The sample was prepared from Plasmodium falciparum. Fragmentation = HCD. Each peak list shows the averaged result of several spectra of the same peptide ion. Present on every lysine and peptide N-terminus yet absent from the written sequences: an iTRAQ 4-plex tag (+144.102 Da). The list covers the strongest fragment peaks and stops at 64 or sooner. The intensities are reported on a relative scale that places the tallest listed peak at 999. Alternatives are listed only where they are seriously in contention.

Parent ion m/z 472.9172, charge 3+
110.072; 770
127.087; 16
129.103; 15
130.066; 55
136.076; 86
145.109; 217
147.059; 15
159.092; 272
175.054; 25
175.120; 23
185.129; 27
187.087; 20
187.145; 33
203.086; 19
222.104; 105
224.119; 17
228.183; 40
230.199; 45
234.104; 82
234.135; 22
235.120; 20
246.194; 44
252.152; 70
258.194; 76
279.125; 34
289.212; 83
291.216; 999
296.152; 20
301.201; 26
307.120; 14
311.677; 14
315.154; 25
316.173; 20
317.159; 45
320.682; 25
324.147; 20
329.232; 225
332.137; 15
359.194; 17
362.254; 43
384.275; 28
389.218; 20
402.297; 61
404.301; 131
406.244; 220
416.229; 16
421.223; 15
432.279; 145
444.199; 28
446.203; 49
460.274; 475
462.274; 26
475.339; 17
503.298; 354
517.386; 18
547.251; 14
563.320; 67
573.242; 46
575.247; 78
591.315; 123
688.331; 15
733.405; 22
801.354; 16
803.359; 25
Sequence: LAMMWHPDK
Confidence in the match: 99%
Runners-up: none
Molecular formula: C59[13C]6H101N15[15N]2O14S2
Bond coverage: 8 of 8
Ions assigned: 291.216 is y1; 110.072 is Imm-H; 460.274 is b3; 503.298 is y3; 159.092 is Imm-W; 329.232 is b2; 406.244 is y2; 145.109 is whole tag; 432.279 is a3; 591.315 is b4; 258.194 is b1; 252.152 is y3²⁺; 563.320 is a4; 230.199 is a1; 320.682 is y4²⁺; 235.120 is internal-HP; 296.152 is internal-WH-CO; 389.218 is y2-NH3; 324.147 is internal-WH; 203.086 is internal-AM; 311.677 is y4-H2O²⁺